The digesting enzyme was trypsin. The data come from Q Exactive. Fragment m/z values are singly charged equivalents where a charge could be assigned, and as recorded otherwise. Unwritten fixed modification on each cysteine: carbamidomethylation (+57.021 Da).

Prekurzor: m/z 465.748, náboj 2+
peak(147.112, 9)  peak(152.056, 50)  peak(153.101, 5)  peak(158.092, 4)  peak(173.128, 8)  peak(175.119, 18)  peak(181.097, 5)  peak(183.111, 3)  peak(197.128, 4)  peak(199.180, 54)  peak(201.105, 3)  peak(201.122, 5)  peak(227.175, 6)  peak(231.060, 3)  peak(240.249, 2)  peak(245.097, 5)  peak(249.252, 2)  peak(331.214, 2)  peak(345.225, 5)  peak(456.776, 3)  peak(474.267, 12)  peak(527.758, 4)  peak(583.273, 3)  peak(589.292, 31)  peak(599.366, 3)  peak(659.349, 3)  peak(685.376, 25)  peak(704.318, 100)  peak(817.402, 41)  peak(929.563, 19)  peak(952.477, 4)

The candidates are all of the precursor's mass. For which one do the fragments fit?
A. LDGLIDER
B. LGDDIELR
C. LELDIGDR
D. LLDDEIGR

D fits best. Series b and y, matched ions: 2 for A, 2 for B, 2 for C and 7 for D.

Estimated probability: 99%
Labelled peaks: 158.092 is y1-NH3; 175.119 is y1; 199.180 is a2; 227.175 is b2; 231.060 is internal DD; 345.225 is y3; 474.267 is y4; 589.292 is y5; 704.318 is y6; 817.402 is y7